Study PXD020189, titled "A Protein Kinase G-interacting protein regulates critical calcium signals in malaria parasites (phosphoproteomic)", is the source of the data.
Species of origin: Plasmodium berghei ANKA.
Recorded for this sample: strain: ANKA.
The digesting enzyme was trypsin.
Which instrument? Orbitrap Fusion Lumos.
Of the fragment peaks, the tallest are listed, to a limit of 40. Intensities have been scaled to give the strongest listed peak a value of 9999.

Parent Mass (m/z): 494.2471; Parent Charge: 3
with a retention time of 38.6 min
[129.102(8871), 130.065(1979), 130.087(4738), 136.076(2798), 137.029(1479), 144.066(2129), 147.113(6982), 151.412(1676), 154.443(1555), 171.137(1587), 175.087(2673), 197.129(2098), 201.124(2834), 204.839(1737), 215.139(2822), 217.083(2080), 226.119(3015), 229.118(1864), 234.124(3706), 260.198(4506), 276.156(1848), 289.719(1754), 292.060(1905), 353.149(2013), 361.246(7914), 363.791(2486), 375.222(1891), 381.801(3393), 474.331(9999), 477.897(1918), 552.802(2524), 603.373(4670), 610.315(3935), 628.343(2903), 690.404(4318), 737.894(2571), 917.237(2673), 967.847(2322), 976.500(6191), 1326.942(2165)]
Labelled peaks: {"y1-H2O": 129.102, "y1-NH3": 130.087, "y1": 147.113, "int. IT-H2O": 197.129, "int. IT": 215.139, "int. SE": 217.083, "a2": 234.124, "y2": 260.198, "y3": 361.246, "y4": 474.331, "y10++": 552.802, "y5": 603.373, "y11++": 610.315, "y6": 690.404, "y9": 976.500}
Candidates:
* NFDKGDNSEITIK - 99%
Modifications: none | Theoretical neutral mass: 1479.7205 Da | Intensity explained: 58% | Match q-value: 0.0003 | Source protein: Cilia- and flagella-associated protein 61 N-terminal domain-containing protein (PBANKA_1450400, A0A509ASL6) | Precursor neutral mass: 1479.719 Da | Residues whose order the peaks leave open: N1-F2, G5-N7